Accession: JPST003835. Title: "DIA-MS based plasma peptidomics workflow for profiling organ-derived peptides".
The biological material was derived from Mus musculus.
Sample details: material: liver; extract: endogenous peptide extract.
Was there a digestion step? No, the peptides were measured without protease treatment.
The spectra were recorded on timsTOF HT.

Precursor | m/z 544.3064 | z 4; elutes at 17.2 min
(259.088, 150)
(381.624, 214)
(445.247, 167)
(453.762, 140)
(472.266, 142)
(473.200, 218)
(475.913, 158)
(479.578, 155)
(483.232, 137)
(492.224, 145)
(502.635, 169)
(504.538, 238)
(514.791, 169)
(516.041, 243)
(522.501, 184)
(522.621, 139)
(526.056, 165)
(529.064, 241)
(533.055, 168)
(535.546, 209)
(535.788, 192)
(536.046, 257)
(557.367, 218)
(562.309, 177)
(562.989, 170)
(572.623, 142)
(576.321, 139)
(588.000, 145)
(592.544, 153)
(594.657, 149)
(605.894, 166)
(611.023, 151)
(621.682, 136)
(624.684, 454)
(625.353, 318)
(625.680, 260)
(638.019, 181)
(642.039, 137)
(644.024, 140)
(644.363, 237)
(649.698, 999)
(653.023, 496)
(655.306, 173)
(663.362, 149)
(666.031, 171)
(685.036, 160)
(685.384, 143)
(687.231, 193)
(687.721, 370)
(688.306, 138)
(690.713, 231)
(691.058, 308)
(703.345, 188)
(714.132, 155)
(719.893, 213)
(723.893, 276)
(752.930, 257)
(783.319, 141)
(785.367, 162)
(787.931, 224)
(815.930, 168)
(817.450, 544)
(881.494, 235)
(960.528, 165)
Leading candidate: NIGQKEDFEEARKKALKLG
How sure: good
PTMs: none | Molecular formula: C95H160N28O30 | Error: +5.0 ppm | Share of listed intensity explained: 19% | Cleavages seen: 6 of 18 | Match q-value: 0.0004 | Protein: Argininosuccinate synthase (Ass1, P16460) | Position in protein: 37-55 | Precursor neutral mass: 2173.196 Da | Order taken from the database: N1-I2, G3-Q4, F8-E9, E10-G19
Explained peaks: 649.70: y17(3+), 817.45: y14(2+), 752.93: y13(2+), 881.49: y15(2+), 557.37: y10(2+), 785.37: b7, 588.00: y15(3+)